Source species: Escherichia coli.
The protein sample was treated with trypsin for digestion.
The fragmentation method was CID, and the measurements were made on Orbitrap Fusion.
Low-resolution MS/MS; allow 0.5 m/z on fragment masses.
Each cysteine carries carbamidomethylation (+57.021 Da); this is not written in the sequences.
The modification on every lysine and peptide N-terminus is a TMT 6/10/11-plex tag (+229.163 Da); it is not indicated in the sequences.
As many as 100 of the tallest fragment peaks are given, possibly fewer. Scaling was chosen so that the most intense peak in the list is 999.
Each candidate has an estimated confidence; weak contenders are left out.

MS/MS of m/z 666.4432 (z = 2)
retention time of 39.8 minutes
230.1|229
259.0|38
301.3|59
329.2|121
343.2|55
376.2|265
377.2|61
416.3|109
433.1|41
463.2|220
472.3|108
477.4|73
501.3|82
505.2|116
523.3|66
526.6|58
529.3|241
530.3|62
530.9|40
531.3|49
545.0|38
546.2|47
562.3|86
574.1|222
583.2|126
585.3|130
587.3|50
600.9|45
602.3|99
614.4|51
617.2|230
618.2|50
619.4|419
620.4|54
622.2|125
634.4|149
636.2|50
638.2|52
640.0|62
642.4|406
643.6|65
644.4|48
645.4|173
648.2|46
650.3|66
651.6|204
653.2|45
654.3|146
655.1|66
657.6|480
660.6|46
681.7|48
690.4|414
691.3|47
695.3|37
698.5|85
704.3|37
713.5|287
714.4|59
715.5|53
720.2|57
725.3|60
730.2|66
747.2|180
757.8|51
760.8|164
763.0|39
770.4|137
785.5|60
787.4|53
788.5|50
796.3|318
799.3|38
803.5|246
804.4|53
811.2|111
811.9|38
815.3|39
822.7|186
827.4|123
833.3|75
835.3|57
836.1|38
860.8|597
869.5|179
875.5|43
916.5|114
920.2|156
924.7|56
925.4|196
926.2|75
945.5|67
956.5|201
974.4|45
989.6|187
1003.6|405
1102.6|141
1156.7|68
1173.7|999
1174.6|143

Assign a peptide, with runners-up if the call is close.
VSLIAGVSK
Assignment confidence: high

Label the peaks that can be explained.
parent-H2O++	657.6
y4+	619.4
y5+	690.4
b4+	642.4
y8+	1003.6
b5+	713.5
y1+	376.2
y6+	803.5
b3+	529.3
y2+	463.2
b8+	956.5
b7+	869.5
b6+	770.4
b1+	329.2
y7+	916.5
b2+	416.3
y4-NH3+	602.3
y3+	562.3
a3+	501.3
b4+ iso1	643.6
b3+ iso1	530.3
y1+ iso1	377.2
y6-H2O+	785.5
b5+ iso1	714.4
y4+ iso1	620.4
y6+ iso1	804.4
a4+	614.4
y5+ iso1	691.3

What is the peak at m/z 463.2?
At m/z 463.2 the ion is y2+, which denotes the last 2 residues (SK), charge 1+.

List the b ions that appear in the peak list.
b1, b2, b3, b4, b5, b6, b7 and b8.

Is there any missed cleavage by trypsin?
No, none.